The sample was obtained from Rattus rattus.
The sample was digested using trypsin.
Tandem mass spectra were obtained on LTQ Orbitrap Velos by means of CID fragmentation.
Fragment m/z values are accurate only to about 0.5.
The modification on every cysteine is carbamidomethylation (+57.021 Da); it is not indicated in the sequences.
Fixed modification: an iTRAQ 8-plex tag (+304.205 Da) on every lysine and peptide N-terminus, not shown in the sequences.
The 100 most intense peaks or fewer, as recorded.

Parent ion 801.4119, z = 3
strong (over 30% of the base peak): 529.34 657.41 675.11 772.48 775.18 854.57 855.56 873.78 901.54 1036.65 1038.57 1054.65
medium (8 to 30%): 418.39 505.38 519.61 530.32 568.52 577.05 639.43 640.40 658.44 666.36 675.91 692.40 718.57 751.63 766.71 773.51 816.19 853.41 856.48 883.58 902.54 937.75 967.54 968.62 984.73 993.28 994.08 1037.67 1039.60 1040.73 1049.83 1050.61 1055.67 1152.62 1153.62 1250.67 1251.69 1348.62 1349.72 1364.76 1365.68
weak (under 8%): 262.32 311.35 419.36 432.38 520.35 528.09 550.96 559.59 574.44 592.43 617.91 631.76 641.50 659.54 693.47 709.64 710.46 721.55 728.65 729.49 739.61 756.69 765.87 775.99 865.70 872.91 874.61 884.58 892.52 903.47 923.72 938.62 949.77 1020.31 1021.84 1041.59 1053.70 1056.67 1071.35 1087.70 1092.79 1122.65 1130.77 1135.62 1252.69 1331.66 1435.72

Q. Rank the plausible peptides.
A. LSSFDLSPVNHEDQPAVSR (prob. 99%)

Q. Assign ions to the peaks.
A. b5 (854.57), y6 (657.41), y8 (901.54), y12++ (675.11), b7 (1054.65), y7 (772.48), y5 (529.34), y14++ (775.18), b13++ (873.78), y9 (1038.57), b7-H2O (1036.65), b5 13C (855.56), b14++ (937.75), y18++ (993.28), y6-NH3 (640.40), y8 13C (902.54), y10 (1152.62), b7 13C (1055.67), b6 (967.54), b1 (418.39), y6 13C (658.44), y10++ (577.05), y7 13C (773.51), y12 (1348.62), y9 13C (1039.60), y13++ (718.57), b7-H2O 13C (1037.67), y6-H2O (639.43), b9 (1250.67), b10 (1364.76), y5 13C (530.32), b11++ (751.63), y10 13C (1153.62), y12 13C (1349.72), b10 13C (1365.68), b6 13C (968.62), b12++ (816.19), y8-H2O (883.58), b2 (505.38), y6-NH3 13C (641.50), b4-H2O (721.55), b17++ (1071.35), y13 (1435.72), y2 (262.32), b4 (739.61), b3-H2O (574.44), b3 (592.43), b1 13C (419.36), y10-NH3 (1135.62), y12-NH3 (1331.66), y4 (432.38)

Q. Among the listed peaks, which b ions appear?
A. b1, b2, b3, b4, b5, b6, b7, b9, b10, b11, b12, b13, b14 and b17.

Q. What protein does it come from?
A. Meiosis regulator and mRNA stability factor 1 (Marf1, Q8VIG2, Rattus norvegicus), residues 1562 to 1580.